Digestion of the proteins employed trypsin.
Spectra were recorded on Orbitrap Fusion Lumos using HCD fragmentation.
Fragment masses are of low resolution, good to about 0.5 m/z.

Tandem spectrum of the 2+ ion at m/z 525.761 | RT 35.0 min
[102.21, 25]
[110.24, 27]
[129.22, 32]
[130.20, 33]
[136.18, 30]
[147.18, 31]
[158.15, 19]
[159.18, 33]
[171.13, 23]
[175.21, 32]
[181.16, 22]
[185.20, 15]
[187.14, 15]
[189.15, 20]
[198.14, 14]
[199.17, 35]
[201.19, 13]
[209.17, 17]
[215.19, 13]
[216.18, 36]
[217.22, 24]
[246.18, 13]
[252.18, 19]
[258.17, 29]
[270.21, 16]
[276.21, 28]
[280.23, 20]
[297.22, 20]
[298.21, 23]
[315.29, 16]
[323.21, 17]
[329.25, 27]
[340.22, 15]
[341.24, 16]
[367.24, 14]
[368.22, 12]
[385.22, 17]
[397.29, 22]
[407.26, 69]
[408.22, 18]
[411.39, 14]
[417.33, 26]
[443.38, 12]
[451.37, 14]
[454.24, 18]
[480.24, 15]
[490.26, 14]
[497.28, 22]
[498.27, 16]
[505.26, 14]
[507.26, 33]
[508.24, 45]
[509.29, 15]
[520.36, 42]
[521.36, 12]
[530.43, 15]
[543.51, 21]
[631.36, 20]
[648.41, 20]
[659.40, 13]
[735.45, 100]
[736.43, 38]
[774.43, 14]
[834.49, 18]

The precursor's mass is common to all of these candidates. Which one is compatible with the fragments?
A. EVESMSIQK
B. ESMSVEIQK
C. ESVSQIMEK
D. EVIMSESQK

ESVSQIMEK, listed as C. Matched b and y ions stand at 2 for A, 4 for B, 10 for C and 3 for D.

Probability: 0.99
Fragment assignments: a1 (102.21) | y1-H2O (129.22) | y1 (147.18) | a2 (189.15) | b2-H2O (199.17) | y2-H2O (258.17) | y2 (276.21) | b3-H2O (298.21) | b4-H2O (385.22) | y3 (407.26) | y3 iso1 (408.22) | y4 (520.36) | y4 iso1 (521.36) | y5-NH3 (631.36) | y5 (648.41) | y6 (735.45) | y6 iso1 (736.43) | y7 (834.49)